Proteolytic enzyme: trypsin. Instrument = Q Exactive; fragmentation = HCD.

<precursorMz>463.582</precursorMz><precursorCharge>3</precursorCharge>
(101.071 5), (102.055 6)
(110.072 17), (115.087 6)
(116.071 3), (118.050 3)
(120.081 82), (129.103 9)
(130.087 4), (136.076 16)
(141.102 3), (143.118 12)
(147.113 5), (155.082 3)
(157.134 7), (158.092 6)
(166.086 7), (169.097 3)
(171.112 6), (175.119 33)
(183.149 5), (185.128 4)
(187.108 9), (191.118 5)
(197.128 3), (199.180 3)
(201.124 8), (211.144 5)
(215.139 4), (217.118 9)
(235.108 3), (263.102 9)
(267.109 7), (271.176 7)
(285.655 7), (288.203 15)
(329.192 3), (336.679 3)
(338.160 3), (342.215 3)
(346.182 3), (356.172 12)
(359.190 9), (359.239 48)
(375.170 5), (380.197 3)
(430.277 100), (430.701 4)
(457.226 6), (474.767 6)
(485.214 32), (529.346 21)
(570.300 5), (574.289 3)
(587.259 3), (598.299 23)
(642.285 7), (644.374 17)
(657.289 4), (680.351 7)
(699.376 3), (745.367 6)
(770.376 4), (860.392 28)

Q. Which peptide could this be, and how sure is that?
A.
1. AFHEIFDVAALR [99%]

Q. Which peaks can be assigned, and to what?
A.
imm. E: 102.055
imm. H: 110.072
imm. F: 120.081
internal VA-CO: 143.118
internal AL-CO: 157.134
y1-NH3: 158.092
internal VA: 171.112
y1: 175.119
internal AL: 185.128
a2: 191.118
internal FD-CO: 235.108
internal FD: 263.102
internal HE: 267.109
y2-NH3: 271.176
y2: 288.203
b3-H2O: 338.160
y3-NH3: 342.215
b3: 356.172
y3: 359.239
y4: 430.277
b7++: 430.701
b4: 485.214
y5: 529.346
a5: 570.300
b5: 598.299
y6: 644.374
b6: 745.367
b7: 860.392